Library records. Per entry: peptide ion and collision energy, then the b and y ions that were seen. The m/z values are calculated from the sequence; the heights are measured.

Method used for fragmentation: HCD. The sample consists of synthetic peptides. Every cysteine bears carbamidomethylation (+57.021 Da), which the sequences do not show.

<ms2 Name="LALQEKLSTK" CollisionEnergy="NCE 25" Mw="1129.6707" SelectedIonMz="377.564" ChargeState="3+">
<peaks>
<ion mz="147.113" intensity="5" ion="y1"/>
<ion mz="168.100" intensity="1" ion="y3++"/>
<ion mz="185.128" intensity="22" ion="b2"/>
<ion mz="224.642" intensity="1" ion="y4++"/>
<ion mz="248.160" intensity="3" ion="y2"/>
<ion mz="288.689" intensity="1" ion="y5++"/>
<ion mz="298.213" intensity="1" ion="b3"/>
<ion mz="335.193" intensity="5" ion="y3"/>
<ion mz="342.208" intensity="1" ion="b6++"/>
<ion mz="353.211" intensity="1" ion="y6++"/>
<ion mz="398.750" intensity="1" ion="b7++"/>
<ion mz="417.240" intensity="14" ion="y7++"/>
<ion mz="426.271" intensity="1" ion="b4"/>
<ion mz="442.266" intensity="1" ion="b8++"/>
<ion mz="448.277" intensity="5" ion="y4"/>
<ion mz="473.782" intensity="76" ion="y8++"/>
<ion mz="492.790" intensity="1" ion="b9++"/>
<ion mz="509.301" intensity="100" ion="y9++"/>
<ion mz="555.314" intensity="1" ion="b5"/>
<ion mz="576.372" intensity="4" ion="y5"/>
<ion mz="683.409" intensity="1" ion="b6"/>
<ion mz="705.414" intensity="11" ion="y6"/>
<ion mz="796.493" intensity="1" ion="b7"/>
<ion mz="833.473" intensity="8" ion="y7"/>
<ion mz="883.525" intensity="1" ion="b8"/>
<ion mz="946.557" intensity="1" ion="y8"/>
</peaks>
</ms2>

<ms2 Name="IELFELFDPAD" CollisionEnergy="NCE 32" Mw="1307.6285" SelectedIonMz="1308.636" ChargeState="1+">
<peaks>
<ion mz="134.045" intensity="1" ion="y1"/>
<ion mz="205.082" intensity="5" ion="y2"/>
<ion mz="243.134" intensity="100" ion="b2"/>
<ion mz="302.135" intensity="44" ion="y3"/>
<ion mz="356.218" intensity="55" ion="b3"/>
<ion mz="417.162" intensity="11" ion="y4"/>
<ion mz="503.286" intensity="30" ion="b4"/>
<ion mz="632.329" intensity="25" ion="b5"/>
<ion mz="745.413" intensity="3" ion="b6"/>
</peaks>
</ms2>

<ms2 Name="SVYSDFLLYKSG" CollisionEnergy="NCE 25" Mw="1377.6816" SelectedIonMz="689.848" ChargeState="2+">
<peaks>
<ion mz="163.071" intensity="22" ion="y2"/>
<ion mz="187.108" intensity="70" ion="b2"/>
<ion mz="291.166" intensity="57" ion="y3"/>
<ion mz="350.171" intensity="18" ion="b3"/>
<ion mz="437.203" intensity="6" ion="b4"/>
<ion mz="454.230" intensity="52" ion="y4"/>
<ion mz="552.230" intensity="6" ion="b5"/>
<ion mz="567.314" intensity="38" ion="y5"/>
<ion mz="596.798" intensity="44" ion="y10++"/>
<ion mz="608.816" intensity="3" ion="b10++"/>
<ion mz="646.332" intensity="1" ion="y11++"/>
<ion mz="652.332" intensity="5" ion="b11++"/>
<ion mz="680.398" intensity="21" ion="y6"/>
<ion mz="699.298" intensity="7" ion="b6"/>
<ion mz="812.383" intensity="10" ion="b7"/>
<ion mz="827.466" intensity="18" ion="y7"/>
<ion mz="925.467" intensity="12" ion="b8"/>
<ion mz="942.493" intensity="22" ion="y8"/>
<ion mz="1029.525" intensity="53" ion="y9"/>
<ion mz="1088.530" intensity="9" ion="b9"/>
<ion mz="1192.589" intensity="100" ion="y10"/>
<ion mz="1216.625" intensity="1" ion="b10"/>
</peaks>
</ms2>

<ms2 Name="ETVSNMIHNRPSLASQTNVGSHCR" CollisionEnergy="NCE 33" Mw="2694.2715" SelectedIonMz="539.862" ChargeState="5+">
<peaks>
<ion mz="175.119" intensity="8" ion="y1"/>
<ion mz="231.098" intensity="5" ion="b2"/>
<ion mz="236.608" intensity="7" ion="y3++"/>
<ion mz="239.115" intensity="3" ion="y6+++"/>
<ion mz="280.124" intensity="5" ion="y4++"/>
<ion mz="308.635" intensity="14" ion="y5++"/>
<ion mz="335.150" intensity="8" ion="y2"/>
<ion mz="358.169" intensity="19" ion="y6++"/>
<ion mz="415.190" intensity="6" ion="y7++"/>
<ion mz="465.714" intensity="8" ion="y8++"/>
<ion mz="472.209" intensity="12" ion="y3"/>
<ion mz="559.241" intensity="20" ion="y4"/>
<ion mz="573.259" intensity="5" ion="y10++"/>
<ion mz="595.292" intensity="8" ion="y16+++"/>
<ion mz="616.262" intensity="100" ion="y5"/>
<ion mz="640.314" intensity="2" ion="b11++"/>
<ion mz="640.978" intensity="17" ion="y17+++"/>
<ion mz="665.320" intensity="3" ion="y12++"/>
<ion mz="678.673" intensity="6" ion="y18+++"/>
<ion mz="715.330" intensity="34" ion="y6"/>
<ion mz="722.353" intensity="8" ion="y19+++"/>
<ion mz="740.372" intensity="2" ion="b13++"/>
<ion mz="757.362" intensity="3" ion="y14++"/>
<ion mz="760.368" intensity="12" ion="y20+++"/>
<ion mz="789.378" intensity="4" ion="y21+++"/>
<ion mz="819.407" intensity="5" ion="b15++"/>
<ion mz="829.373" intensity="14" ion="y7"/>
<ion mz="892.434" intensity="3" ion="y16++"/>
<ion mz="930.421" intensity="7" ion="y8"/>
</peaks>
</ms2>